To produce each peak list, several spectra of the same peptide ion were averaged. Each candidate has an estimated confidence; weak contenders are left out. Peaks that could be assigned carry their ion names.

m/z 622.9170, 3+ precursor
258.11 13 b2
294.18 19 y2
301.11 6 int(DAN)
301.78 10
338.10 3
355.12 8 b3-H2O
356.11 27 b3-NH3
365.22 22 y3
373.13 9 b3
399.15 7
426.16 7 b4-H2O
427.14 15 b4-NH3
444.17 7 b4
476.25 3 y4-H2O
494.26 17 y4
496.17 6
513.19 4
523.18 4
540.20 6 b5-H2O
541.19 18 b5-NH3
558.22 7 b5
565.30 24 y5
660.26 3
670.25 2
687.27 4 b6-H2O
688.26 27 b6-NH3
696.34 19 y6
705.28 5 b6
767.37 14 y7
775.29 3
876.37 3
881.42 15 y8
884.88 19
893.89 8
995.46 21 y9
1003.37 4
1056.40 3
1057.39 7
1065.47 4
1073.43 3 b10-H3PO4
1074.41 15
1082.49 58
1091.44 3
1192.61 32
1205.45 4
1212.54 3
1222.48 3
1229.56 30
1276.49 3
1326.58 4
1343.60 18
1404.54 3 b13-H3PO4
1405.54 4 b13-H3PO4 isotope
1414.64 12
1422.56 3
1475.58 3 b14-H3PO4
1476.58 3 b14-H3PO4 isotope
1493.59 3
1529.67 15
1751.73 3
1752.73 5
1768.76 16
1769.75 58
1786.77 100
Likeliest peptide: QEDANFS[Phospho]NNAMAEAFK
Probability correct: 99%
Mods: phosphorylation on S7 | Explained intensity: 41% | Backbone bonds with an ion: 13 of 15 | Source protein: Small ribosomal subunit protein bS1 (rpsA, P0AG67) | Location: 537-552

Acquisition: Species of origin: Escherichia coli. The spectra were recorded with HCD fragmentation.